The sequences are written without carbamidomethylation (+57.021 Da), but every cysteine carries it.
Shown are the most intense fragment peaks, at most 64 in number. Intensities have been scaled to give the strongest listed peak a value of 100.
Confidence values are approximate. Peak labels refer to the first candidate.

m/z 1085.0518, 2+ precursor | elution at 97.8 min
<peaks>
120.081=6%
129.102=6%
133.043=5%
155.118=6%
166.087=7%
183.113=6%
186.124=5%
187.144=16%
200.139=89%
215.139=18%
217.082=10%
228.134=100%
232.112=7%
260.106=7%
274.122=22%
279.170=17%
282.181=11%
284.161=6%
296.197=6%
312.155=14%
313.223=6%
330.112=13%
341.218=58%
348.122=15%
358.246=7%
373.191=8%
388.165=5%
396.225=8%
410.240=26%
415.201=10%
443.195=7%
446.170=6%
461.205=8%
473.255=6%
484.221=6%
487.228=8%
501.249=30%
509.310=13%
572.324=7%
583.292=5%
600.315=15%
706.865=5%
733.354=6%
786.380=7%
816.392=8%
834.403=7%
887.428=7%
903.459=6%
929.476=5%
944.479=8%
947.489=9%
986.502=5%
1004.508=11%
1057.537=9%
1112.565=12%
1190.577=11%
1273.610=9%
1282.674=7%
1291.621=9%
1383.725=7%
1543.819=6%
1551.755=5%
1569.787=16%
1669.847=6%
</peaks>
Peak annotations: 166.087 is y1+ +F; 279.170 is y2+ +L; 1112.565 is y10+; 1282.674 is y12+ +GI; 1383.725 is y13+ +T; 1569.787 is y15+ +GE; 228.134 is b2+ +NI; 341.218 is b3+ +L; 501.249 is b4+ +C; 600.315 is b5+ +V; 786.380 is b7+ +GE; 887.428 is b8+ +T; 1057.537 is b10+ +GI; 1543.819 is b15+; 484.221 is b4-NH3+; 583.292 is b5-NH3+; 706.865 is b14-H2O++; 200.139 is a2+; 313.223 is a3+; 473.255 is a4+; 572.324 is a5+; 186.124 is internal GK; 187.144 is internal TL-CO; 215.139 is internal TL; 217.082 is internal DT; 232.112 is internal CV-CO; 260.106 is internal CV; 274.122 is internal LC; 330.112 is internal MDT-H2O; 348.122 is internal MDT; 373.191 is internal LCV; 446.170 is internal CVGE; 461.205 is internal TLMD; 120.081 is F immonium; 133.043 is C(cam) immonium
Best hit: NILCVGETGIGKSTLMDTLF
Match confidence: 50%
Also possible: NILCVGETGLGKSTLMDTLF [50%]

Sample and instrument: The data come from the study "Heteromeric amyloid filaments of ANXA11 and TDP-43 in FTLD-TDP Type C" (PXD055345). Sample source (organism): Homo sapiens. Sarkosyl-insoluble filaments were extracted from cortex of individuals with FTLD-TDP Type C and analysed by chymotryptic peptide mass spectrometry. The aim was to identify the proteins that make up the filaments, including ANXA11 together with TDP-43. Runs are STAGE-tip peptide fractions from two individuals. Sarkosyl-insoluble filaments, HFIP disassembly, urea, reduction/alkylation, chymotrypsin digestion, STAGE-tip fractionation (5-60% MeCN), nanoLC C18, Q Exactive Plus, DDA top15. Sample conditions: material: prefrontal cortex, sarkosyl-insoluble filament extract; clinical group: FTLD-TDP type C; extract: sarkosyl-insoluble, chymotrypsin digest; fraction: 3. Protein digestion was performed with chymotrypsin. The instrument in this experiment was Q Exactive Plus; ions were fragmented by HCD.